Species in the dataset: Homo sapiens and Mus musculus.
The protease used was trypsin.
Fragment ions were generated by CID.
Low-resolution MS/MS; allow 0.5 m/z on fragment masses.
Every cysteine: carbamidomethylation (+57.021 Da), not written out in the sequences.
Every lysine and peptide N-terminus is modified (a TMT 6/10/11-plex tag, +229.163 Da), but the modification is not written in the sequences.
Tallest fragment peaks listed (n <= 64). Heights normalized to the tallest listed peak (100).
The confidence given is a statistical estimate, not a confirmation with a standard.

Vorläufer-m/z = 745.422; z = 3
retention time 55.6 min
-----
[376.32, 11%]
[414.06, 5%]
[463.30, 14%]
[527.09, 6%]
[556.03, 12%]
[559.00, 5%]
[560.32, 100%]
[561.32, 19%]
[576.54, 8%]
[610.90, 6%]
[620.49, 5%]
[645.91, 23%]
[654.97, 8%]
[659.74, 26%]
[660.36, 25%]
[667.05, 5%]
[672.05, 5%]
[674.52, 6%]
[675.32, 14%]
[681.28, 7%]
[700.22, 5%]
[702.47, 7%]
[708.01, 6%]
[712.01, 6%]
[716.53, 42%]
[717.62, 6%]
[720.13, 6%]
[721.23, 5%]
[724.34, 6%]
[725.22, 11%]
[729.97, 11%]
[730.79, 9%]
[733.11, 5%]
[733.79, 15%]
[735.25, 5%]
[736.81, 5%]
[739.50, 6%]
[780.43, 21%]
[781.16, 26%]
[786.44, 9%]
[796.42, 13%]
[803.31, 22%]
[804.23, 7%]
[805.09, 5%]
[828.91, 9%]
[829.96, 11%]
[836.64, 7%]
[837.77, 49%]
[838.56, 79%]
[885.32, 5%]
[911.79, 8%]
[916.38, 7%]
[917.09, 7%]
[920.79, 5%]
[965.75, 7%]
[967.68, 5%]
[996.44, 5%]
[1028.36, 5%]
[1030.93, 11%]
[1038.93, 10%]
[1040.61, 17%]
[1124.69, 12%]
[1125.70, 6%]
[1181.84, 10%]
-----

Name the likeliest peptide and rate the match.
1. ALGPVESLQGHLQDPSK: near certain

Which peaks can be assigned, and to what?
y1 = 376.32 | y2 = 463.30 | y3 = 560.32 | y4 = 675.32 | y5 = 803.31 | y6 = 916.38 | y8^2+ = 556.03 | y11^2+ = 720.13 | y16^2+ = 967.68 | b6 = 796.42 | b8 = 996.44 | b9 = 1124.69 | b10 = 1181.84 | b11^2+ = 659.74 | b12^2+ = 716.53 | b13^2+ = 780.43 | b14^2+ = 837.77 | y5-NH3 = 786.44 | b14-H2O^2+ = 828.91 | y3 iso1 = 561.32 | y5 iso1 = 804.23 | b9 iso1 = 1125.70

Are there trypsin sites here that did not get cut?
None.